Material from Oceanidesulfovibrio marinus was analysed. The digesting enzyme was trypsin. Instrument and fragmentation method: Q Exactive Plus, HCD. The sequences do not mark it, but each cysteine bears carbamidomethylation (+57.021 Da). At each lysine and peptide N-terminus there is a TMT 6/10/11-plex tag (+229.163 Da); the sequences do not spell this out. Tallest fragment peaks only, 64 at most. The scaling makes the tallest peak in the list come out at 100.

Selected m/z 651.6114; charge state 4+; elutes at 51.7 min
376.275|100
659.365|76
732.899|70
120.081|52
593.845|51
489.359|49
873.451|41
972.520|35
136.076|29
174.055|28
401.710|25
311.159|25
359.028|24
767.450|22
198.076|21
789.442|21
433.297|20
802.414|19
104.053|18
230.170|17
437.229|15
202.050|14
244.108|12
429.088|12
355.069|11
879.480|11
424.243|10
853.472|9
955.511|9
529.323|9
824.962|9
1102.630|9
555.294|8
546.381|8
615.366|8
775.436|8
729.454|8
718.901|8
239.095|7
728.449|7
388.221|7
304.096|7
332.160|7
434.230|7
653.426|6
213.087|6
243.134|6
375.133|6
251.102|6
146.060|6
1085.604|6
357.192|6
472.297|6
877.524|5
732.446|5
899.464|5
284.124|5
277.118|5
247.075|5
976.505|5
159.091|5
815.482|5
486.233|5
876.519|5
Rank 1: KAEAQAEMFLAGMDYIK
Certainty: 0.99
Molecular formula: C109[13C]12H194N23[15N]3O32S2; Monoisotopic mass: 2602.4108 Da; Backbone bonds with an ion: 12 of 16; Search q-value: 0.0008; Precursor neutral mass: 2602.416 Da
Identified fragments:
- 376.275: y1
- 659.365: b8(2+)
- 732.899: b9(2+)
- 120.081: immonium F
- 593.845: b7(2+)
- 489.359: y2
- 873.451: y13(2+)
- 136.076: immonium Y
- 767.450: y4
- 789.442: b10(2+)
- 104.053: immonium M
- 230.170: intact tag
- 853.472: b12(2+)
- 955.511: y6
- 529.323: b6(2+)
- 824.962: b11(2+)
- 304.096: int GMD
- 375.133: int AGMD
- 247.075: int MD
- 976.505: b14(2+)